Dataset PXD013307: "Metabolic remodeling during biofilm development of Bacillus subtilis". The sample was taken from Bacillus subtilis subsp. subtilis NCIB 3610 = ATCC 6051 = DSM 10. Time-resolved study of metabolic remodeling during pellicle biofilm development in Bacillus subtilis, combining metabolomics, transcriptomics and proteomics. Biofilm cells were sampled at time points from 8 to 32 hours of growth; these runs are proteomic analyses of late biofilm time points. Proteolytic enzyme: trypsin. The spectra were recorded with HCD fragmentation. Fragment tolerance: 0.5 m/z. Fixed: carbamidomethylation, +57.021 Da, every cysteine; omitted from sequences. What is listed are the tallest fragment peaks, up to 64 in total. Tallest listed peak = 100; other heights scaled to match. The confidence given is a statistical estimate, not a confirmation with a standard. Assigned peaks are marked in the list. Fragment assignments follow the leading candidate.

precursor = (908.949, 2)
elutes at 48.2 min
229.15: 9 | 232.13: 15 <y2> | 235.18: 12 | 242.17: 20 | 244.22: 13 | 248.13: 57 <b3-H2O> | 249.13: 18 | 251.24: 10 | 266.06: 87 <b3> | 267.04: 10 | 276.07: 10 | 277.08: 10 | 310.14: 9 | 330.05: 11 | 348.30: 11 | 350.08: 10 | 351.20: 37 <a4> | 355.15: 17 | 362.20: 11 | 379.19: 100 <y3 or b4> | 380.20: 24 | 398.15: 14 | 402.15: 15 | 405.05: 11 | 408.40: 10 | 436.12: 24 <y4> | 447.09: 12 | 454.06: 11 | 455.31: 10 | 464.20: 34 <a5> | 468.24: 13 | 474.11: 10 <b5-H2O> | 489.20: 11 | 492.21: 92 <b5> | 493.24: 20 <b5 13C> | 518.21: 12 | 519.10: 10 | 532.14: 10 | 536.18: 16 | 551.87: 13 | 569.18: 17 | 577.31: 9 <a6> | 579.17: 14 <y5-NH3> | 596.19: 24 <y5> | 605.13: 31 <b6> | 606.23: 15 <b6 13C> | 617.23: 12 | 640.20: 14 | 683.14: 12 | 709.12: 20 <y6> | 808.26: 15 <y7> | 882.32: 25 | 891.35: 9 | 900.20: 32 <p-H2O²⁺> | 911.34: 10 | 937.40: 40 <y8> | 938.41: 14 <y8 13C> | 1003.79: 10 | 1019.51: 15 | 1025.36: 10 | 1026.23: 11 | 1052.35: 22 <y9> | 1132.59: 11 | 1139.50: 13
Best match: HGALLICDEVICGFGR
Confidence in the match: 0.98
Molecular formula: C78H125N23O23S2
Monoisotopic mass: 1815.8760 Da
Explained intensity: 57%
Cleavages seen: 10 of 15
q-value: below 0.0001
Protein: Uncharacterized aminotransferase YhxA (yhxA, P33189)
Residues: 247-262
Taxon: Bacillus subtilis
Neutral mass: 1815.883 Da
Order not shown by the fragments: H1-A3, G13-F14, G15-R16